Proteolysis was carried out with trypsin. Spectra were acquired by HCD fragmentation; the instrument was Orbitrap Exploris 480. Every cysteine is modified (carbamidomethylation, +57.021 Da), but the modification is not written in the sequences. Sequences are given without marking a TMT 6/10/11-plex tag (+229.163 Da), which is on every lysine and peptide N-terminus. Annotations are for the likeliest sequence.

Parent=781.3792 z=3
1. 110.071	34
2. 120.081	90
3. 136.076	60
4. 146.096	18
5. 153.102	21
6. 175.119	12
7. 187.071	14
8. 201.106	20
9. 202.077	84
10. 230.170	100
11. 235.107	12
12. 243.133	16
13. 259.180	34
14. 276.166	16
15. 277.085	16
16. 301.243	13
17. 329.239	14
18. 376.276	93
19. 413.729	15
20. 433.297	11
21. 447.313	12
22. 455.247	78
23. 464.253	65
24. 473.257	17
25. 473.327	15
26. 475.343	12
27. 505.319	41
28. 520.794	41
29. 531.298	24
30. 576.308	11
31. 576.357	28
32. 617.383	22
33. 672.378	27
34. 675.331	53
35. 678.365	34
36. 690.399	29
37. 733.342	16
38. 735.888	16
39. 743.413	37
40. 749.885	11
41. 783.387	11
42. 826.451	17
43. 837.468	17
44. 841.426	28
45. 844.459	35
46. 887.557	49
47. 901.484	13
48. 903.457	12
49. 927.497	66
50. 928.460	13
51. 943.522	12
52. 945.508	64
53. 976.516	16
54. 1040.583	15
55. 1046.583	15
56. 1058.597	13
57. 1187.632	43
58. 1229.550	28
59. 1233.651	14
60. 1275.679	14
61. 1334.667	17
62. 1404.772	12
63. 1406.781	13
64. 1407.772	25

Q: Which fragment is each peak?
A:
imm(F): 120.08
imm(Y): 136.08
cleaved tag: 230.17
y1: 376.28
y2: 505.32
b3: 531.30
y3: 576.36
b4: 678.37
y4: 690.40
y5: 837.47
b5: 841.43
b6: 928.46
b9: 1229.55

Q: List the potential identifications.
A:
1) TAEFYSGEDFEFNAEK: almost certain, 99%